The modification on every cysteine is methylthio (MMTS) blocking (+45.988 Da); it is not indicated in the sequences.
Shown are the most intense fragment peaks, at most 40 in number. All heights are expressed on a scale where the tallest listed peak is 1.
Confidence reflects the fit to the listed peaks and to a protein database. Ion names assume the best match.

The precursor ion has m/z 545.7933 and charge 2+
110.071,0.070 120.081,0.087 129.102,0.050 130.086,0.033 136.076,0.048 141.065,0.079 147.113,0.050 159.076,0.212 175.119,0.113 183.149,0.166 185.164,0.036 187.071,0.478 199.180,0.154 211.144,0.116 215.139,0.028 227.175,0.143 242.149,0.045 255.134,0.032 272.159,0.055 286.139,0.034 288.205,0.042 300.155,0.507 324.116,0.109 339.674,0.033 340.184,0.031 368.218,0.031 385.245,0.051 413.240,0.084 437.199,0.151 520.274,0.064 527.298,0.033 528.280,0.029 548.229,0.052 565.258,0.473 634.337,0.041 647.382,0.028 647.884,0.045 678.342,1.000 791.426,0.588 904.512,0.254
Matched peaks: 175.119: y1; 324.116: y2; 437.199: y3; 565.258: y4; 678.342: y5; 339.674: y5(2+); 791.426: y6; 904.512: y7; 187.071: b2; 300.155: b3; 413.240: b4; 548.229: y4-NH3; 159.076: a2; 272.159: a3; 385.245: a4; 199.180: int. LL-CO; 227.175: int. LL; 242.149: int. LQ
Interpretation: GELLLQLCR [99%]
Modifications: only the fixed ones
Elemental formula: C46H83N13O13S2
Calculated mass: 1089.5675 Da
Precursor error: +4.2 ppm
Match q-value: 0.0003
From protein: N(alpha)-acetyltransferase 15, NatA auxiliary subunit (Naa15, D3ZD89)
Stretches of unproven order: G1-E2

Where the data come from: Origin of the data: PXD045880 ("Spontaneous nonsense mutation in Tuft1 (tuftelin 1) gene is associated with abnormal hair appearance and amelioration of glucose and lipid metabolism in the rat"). organism=Rattus norvegicus. Sample conditions: strain: BXH6 recombinant inbred; material: liver; genotype: Tuft1 nonsense mutant. Digestion of the proteins employed trypsin. MS/MS on Orbitrap Exploris 480, fragmentation by HCD.